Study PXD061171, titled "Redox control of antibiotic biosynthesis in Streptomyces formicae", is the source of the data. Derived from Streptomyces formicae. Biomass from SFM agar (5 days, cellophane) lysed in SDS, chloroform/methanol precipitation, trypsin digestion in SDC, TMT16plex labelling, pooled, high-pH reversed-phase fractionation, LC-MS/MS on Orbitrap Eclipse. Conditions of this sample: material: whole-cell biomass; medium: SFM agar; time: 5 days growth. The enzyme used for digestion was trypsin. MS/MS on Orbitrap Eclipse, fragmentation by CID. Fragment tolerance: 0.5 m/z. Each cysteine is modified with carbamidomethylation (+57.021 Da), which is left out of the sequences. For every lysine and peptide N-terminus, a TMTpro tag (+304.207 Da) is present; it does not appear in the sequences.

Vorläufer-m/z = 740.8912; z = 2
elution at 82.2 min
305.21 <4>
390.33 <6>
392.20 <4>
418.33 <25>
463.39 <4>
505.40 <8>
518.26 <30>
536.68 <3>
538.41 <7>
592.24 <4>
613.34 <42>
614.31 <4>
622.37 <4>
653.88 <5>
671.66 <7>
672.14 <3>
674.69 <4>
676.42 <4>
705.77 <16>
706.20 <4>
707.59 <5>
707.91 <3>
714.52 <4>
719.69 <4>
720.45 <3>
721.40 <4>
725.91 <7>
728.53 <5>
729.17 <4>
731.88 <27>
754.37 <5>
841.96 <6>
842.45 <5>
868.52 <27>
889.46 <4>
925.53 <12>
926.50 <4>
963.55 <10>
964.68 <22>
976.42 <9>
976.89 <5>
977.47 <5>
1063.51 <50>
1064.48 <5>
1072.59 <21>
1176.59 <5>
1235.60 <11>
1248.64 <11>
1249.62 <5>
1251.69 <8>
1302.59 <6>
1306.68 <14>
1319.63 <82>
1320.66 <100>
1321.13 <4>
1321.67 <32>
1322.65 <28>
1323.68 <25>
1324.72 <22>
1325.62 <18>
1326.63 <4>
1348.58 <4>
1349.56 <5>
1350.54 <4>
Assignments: 390.33 -> a1 | 392.20 -> y3-NH3 | 418.33 -> b1 | 505.40 -> b2 | 592.24 -> b3 | 613.34 -> y5 | 614.31 -> y5 isotope | 721.40 -> b4-H2O | 731.88 -> parent-H2O^2+ | 868.52 -> b5 | 889.46 -> y7 | 925.53 -> b6 | 926.50 -> b6 isotope | 976.42 -> y8 | 1063.51 -> y9 | 1064.48 -> y9 isotope | 1072.59 -> b7 | 1235.60 -> b8 | 1306.68 -> b9
Best match: LSSFEGFYAR
Certainty: near certain
Molecular formula: C63[13C]7H102N14[15N]2O19
Calculated mass: 1479.7683 Da
Mass error: -0.3 ppm
Share of listed intensity explained: 34%
Bond coverage: 8 of 9
Source protein: Secreted protein (KY5_2276, A0A291Q781)
Protein positions: 71-80
Organism: Streptomyces formicae